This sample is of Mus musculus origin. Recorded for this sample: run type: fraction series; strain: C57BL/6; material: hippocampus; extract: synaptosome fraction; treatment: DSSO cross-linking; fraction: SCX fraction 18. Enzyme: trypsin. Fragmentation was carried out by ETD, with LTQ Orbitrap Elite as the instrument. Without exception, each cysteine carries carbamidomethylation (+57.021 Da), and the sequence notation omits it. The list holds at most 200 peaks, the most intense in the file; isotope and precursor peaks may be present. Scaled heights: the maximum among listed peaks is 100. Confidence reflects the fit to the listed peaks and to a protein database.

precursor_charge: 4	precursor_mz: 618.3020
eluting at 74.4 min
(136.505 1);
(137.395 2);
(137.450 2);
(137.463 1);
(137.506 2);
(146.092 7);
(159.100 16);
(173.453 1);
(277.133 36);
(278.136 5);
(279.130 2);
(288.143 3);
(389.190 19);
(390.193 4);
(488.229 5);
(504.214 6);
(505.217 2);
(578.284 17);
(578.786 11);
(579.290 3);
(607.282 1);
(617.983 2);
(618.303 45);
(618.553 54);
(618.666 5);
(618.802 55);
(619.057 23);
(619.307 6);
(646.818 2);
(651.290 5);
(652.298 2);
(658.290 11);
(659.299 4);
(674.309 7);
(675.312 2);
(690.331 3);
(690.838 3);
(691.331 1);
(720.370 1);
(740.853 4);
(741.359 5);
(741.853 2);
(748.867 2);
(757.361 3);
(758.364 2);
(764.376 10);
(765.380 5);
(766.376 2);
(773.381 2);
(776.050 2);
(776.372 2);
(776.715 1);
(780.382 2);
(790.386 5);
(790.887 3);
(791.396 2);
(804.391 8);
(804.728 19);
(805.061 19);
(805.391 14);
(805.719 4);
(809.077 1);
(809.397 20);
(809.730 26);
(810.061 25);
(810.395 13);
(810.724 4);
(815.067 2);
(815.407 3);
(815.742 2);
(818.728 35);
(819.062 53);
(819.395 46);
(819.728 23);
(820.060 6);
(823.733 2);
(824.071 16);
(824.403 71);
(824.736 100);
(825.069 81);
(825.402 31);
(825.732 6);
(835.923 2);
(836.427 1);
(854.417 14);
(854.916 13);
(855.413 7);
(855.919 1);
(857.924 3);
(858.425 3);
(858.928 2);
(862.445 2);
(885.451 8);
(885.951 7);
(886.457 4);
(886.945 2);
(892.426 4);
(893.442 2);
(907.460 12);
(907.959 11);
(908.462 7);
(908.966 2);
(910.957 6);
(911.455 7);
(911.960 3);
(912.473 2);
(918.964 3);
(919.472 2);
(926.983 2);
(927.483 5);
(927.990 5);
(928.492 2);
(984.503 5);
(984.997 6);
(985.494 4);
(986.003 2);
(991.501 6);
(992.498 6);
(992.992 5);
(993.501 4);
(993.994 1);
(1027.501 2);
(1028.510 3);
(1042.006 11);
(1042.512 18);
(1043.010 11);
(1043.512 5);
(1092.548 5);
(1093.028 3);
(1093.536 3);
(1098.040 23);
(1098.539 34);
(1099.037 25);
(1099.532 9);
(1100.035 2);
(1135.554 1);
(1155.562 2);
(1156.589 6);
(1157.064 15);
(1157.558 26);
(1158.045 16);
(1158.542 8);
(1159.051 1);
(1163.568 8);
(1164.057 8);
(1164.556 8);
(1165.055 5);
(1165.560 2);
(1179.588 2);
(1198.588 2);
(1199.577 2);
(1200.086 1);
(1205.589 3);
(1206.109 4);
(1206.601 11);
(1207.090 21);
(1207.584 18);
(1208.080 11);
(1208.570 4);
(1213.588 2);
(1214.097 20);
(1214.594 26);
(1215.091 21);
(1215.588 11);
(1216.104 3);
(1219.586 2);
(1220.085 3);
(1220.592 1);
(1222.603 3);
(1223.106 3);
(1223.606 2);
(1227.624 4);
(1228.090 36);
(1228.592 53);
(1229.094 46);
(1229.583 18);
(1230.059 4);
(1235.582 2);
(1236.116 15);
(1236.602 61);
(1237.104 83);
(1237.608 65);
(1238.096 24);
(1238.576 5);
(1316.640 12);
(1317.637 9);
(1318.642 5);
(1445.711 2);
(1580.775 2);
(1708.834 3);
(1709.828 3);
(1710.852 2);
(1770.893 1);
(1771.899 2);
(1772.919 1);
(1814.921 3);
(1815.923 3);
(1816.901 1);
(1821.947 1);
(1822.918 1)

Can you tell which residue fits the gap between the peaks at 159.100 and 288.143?
The interval measures 129.043 and matches glutamate (E), residue mass 129.043.

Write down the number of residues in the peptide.
21 residues long.

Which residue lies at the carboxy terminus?
Arginine, i.e. R.

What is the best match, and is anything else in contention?
1) QMNPYIQVTSHQNRVGPDTER: 0.99

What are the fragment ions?
c1+ = 146.092 | z1+ = 159.100 | c2+ = 277.133 | c2+ 13C = 278.136 | z2+ = 288.143 | z3+ = 389.190 | z3+ 13C = 390.193 | c4+ = 488.229 | z4+ = 504.214 | z4+ 13C = 505.217 | z10++ = 578.284 | z10++ 13C = 578.786 | z10++ 13C2 = 579.290 | p++++ = 618.303 | p++++ 13C = 618.553 | p++++ 13C2 = 618.802 | p++++ 13C3 = 619.057 | z11++ = 646.818 | c5+ = 651.290 | c5+ 13C = 652.298 | z6+ = 658.290 | z6+H+ = 659.299 | y6+ = 674.309 | y6+ 13C = 675.312 | z12++ = 690.331 | z12++ 13C = 690.838 | z13++ = 740.853 | z13++ 13C = 741.359 | z7+ = 757.361 | z7+H+ = 758.364 | c6+ = 764.376 | c6+ 13C = 765.380 | c6+ 13C2 = 766.376 | y7+ = 773.381 | z14++ = 790.386 | z14++ 13C = 790.887 | z14++ 13C2 = 791.396 | p+++ = 824.071 | z15++ = 854.417 | z15++ 13C = 854.916 | z15++ 13C2 = 855.413 | z15++ 13C3 = 855.919 | c14++ = 857.924 | c14++ 13C = 858.425 | c14++ 13C2 = 858.928 | c7+ = 892.426 | c15++ = 907.460 | c15++ 13C = 907.959 | c15++ 13C2 = 908.462 | c15++ 13C3 = 908.966 | z16++ = 910.957 | z16++ 13C = 911.455 | z16++ 13C2 = 911.960 | c17++ = 984.503 | c17++ 13C = 984.997 | c17++ 13C2 = 985.494 | c17++ 13C3 = 986.003 | c8+ = 991.501 | z17++ = 992.498 | z17++ 13C = 992.992 | z17++ 13C2 = 993.501 | z17++ 13C3 = 993.994 | z9+ = 1027.501 | z9+H+ = 1028.510 | c18++ = 1042.006 | c18++ 13C = 1042.512 | c18++ 13C2 = 1043.010 | c18++ 13C3 = 1043.512 | c9+ = 1092.548 | z19++ = 1098.040 | z19++ 13C = 1098.539 | z19++ 13C2 = 1099.037 | z19++ 13C3 = 1099.532 | z10+ = 1155.562 | c20++ = 1157.064 | c20++ 13C = 1157.558 | z20++ = 1163.568 | c10+ = 1179.588 | c11+ = 1316.640 | c11+ 13C = 1317.637 | c11+ 13C2 = 1318.642 | z14+H+ = 1580.775 | z15+H+ = 1708.834 | z15+H+ 13C = 1709.828